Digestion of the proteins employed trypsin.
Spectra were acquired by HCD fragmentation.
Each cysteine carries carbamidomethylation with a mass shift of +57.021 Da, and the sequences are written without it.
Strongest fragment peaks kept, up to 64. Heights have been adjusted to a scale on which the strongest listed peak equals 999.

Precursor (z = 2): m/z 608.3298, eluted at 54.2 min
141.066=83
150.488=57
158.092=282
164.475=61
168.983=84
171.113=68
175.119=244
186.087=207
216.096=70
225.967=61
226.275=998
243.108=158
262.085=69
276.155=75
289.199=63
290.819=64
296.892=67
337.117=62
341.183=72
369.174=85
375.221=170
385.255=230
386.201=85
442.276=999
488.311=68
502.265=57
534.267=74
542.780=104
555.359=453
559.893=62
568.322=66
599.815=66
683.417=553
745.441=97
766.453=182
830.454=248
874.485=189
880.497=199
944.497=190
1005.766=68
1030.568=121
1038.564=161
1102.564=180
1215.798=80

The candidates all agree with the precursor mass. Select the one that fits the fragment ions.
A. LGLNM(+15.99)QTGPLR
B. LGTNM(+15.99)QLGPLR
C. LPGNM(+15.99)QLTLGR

B. Looking at matched b and y ions, we get 5 for A, 10 for B and 2 for C.

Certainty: very high, 99%
Interpreted peaks: 158.092 = y1-NH3+, 171.113 = b2+, 175.119 = y1+, 216.096 = internal-TN, 262.085 = internal-NM(+15.99), 369.174 = b4-NH3+, 385.255 = y3+, 386.201 = b4+, 442.276 = y4+, 542.780 = y10-H2O++, 555.359 = y5+, 599.815 = prec-NH3++, 683.417 = y6+, 766.453 = y7-CH4SO+, 830.454 = y7+, 880.497 = y8-CH4SO+, 944.497 = y8+, 1038.564 = y10-CH4SO+, 1102.564 = y10+